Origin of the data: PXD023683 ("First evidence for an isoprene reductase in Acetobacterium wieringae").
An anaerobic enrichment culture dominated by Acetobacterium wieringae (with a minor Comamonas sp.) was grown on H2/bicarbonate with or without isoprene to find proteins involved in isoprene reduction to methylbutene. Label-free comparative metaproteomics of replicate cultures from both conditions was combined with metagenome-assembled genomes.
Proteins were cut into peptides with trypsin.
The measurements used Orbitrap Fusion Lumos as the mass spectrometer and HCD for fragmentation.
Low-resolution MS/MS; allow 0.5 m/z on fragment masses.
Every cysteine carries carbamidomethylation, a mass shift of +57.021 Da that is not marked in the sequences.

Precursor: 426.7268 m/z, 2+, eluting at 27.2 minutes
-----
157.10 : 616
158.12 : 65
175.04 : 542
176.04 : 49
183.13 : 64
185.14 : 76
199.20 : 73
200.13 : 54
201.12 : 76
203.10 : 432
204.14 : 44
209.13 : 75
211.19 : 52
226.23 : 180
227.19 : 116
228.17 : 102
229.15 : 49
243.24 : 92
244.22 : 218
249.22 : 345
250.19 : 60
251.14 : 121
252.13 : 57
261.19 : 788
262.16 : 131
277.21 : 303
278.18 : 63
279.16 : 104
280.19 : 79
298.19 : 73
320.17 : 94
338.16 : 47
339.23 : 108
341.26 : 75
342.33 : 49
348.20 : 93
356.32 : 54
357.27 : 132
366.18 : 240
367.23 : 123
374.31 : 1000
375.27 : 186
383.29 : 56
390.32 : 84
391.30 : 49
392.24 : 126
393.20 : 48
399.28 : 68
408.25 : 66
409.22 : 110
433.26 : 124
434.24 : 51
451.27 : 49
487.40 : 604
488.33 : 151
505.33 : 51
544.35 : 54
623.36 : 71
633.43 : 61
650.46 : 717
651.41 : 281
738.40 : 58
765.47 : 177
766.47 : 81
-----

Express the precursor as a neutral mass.
The expression (m/z − 1.00728) × 2 evaluates to 851.439 Da.

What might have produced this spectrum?
* SDYILNK	98%

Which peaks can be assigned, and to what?
ion	m/z
a2	175.04
b2-H2O	185.14
b2	203.10
y2-H2O	243.24
y2-NH3 or y4++	244.22
y2	261.19
a3	338.16
b3-H2O	348.20
y3-H2O	356.32
y3-NH3	357.27
b3	366.18
y3	374.31
y3 isotope	375.27
y6++	383.29
a4	451.27
y4	487.40
y4 isotope	488.33
y5-NH3	633.43
y5	650.46
y5 isotope	651.41
y6	765.47
y6 isotope	766.47